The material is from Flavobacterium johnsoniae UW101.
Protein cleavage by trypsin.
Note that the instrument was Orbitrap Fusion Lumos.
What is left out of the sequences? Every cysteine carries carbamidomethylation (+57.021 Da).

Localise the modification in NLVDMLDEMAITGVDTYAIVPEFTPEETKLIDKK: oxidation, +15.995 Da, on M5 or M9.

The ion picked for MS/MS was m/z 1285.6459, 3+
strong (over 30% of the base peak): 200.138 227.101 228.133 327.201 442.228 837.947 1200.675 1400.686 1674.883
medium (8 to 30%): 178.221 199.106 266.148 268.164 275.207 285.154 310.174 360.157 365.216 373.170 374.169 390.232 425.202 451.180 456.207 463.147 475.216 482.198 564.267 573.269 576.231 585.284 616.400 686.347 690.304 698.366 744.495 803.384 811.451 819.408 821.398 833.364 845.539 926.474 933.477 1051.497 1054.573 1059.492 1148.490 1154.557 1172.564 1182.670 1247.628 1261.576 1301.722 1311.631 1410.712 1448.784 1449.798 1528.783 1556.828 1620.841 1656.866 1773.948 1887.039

Ion evidence (b5 at 573.269 and b6 at 686.347) fits M9, not M5. The site turns out to be M9: NLVDMLDEM(ox)AITGVDTYAIVPEFTPEETKLIDKK.

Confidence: almost certain
Peak labels: 275.21 = y2, 390.23 = y3, 616.40 = y5, 744.50 = y6, 845.54 = y7, 1200.68 = y10, 1301.72 = y11, 1448.78 = y12, 1674.88 = y14, 837.95 = y14^2+, 1773.95 = y15, 1887.04 = y16, 1247.63 = y33^3+, 228.13 = b2, 327.20 = b3, 442.23 = b4, 573.27 = b5, 686.35 = b6, 1148.49 = b10, 1261.58 = b11, 1182.67 = y10-18, 1656.87 = y14-18, 310.17 = b3-17, 425.20 = b4-17, 200.14 = a2, 199.11 = internal-TP, 227.10 = internal-PE, 360.16 = internal-DML, 373.17 = internal-TGVD, 374.17 = internal-PEF, 451.18 = internal-DTYA, 463.15 = internal-DEM(ox)A, 475.22 = internal-PEFT, 585.28 = internal-PEETK, 698.37 = internal-PEETKL, 1449.80 = y12 isotope